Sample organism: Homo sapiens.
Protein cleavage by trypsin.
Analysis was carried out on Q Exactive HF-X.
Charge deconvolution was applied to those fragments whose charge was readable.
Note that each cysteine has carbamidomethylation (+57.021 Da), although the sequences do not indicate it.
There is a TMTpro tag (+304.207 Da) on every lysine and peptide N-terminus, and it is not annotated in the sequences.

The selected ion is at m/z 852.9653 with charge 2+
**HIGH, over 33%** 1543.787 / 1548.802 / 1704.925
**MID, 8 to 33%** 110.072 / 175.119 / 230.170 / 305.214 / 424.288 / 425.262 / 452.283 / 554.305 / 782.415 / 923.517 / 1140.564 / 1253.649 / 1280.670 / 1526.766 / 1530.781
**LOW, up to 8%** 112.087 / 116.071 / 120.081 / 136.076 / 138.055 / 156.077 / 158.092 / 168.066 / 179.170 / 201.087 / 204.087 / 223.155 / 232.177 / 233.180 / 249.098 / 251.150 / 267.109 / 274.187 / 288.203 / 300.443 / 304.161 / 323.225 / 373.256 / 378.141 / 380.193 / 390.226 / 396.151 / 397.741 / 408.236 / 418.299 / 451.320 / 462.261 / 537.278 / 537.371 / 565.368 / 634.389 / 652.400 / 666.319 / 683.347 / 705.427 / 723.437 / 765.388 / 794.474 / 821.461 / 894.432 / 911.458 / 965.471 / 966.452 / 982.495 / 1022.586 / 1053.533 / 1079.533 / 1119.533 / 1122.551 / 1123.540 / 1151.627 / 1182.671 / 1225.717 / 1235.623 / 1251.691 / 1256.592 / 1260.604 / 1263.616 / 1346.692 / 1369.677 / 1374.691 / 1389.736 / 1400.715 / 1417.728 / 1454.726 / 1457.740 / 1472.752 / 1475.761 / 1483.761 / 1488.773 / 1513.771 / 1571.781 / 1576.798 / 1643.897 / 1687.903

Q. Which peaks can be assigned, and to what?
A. {"110.072": "Imm-H", "112.087": "Imm-R-NH3", "120.081": "Imm-F", "158.092": "y1-NH3+", "175.119": "y1+", "288.203": "y2+", "305.214": "cleaved tag", "378.141": "internal EEH-H2O", "380.193": "internal EHL", "396.151": "internal EEH", "408.236": "y3-NH3+", "424.288": "a1+", "425.262": "y3+", "452.283": "b1+", "537.278": "y4-NH3+", "537.371": "a2+", "554.305": "y4+", "565.368": "b2+", "634.389": "b3-H2O+", "652.400": "b3+", "666.319": "y5-NH3+", "683.347": "y5+", "705.427": "b4-H2O+", "723.437": "b4+", "765.388": "y6-NH3+", "782.415": "y6+", "794.474": "b5+", "894.432": "y7-NH3+", "911.458": "y7+", "923.517": "b6+", "965.471": "y8-NH3+", "982.495": "y8+", "1022.586": "b7+", "1053.533": "y9+", "1122.551": "y10-H2O+", "1123.540": "y10-NH3+", "1140.564": "y10+", "1151.627": "b8+", "1253.649": "y11+", "1280.670": "b9+", "1389.736": "a10+", "1417.728": "b10+", "1704.925": "precursor+"}

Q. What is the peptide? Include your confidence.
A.
* FLSAAEVEEHLR (0.99)

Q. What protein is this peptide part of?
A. Ketimine reductase mu-crystallin (CRYM, Q14894), residues 7 to 18.

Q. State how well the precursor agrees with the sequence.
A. The calculated value is m/z 852.9656, and the resulting error is -0.4 ppm.